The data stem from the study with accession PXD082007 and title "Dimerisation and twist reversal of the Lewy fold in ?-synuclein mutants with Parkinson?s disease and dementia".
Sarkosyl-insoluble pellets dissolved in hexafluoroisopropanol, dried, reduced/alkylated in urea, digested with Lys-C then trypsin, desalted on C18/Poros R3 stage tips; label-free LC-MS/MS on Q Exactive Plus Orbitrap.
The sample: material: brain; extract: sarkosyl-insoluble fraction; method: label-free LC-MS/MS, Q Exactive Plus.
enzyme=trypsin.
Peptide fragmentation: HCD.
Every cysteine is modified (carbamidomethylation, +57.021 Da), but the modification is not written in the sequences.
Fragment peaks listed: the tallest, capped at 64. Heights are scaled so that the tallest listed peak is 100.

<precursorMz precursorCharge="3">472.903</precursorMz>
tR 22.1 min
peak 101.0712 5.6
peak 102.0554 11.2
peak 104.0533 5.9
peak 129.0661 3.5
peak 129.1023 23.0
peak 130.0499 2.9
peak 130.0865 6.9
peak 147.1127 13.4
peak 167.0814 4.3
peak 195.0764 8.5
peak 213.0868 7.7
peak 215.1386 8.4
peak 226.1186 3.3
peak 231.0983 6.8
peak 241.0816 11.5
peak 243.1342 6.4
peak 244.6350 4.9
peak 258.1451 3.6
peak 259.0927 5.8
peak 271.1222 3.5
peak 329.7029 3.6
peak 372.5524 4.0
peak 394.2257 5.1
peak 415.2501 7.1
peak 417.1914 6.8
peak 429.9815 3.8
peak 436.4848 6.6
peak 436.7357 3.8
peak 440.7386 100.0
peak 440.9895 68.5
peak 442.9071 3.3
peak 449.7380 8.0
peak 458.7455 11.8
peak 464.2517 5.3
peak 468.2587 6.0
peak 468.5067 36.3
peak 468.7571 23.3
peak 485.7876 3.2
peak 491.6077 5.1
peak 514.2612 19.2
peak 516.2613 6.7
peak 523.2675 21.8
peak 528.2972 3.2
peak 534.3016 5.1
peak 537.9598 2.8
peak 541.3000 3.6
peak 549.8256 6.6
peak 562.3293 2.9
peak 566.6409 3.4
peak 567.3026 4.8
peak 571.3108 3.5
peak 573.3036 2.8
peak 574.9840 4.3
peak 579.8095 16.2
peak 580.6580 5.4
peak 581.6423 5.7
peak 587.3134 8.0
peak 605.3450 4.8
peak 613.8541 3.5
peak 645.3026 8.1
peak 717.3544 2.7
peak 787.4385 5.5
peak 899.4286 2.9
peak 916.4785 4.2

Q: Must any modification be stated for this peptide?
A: The answer is no.

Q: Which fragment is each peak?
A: 129.10 [y1-H2O]; 523.27 [y8²⁺]; 514.26 [y8-H2O²⁺]; 579.81 [y9²⁺]; 147.11 [y1]; 458.75 [y7²⁺]; 241.08 [b2-H2O]; 102.06 [a1]; 449.74 [y7-H2O²⁺]; 130.09 [y1-NH3]; 231.10 [a2]; 259.09 [b2]; 101.07 [imm. Q]; 787.44 [y6]; 394.23 [y6²⁺]; 916.48 [y7]; 258.15 [y2-NH3]; 329.70 [y5²⁺]

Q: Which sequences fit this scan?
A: EELEEEQRVQK (confident)

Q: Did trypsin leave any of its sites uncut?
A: The enzyme failed to cut after R8, giving a count of 1.

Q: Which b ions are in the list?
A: b2.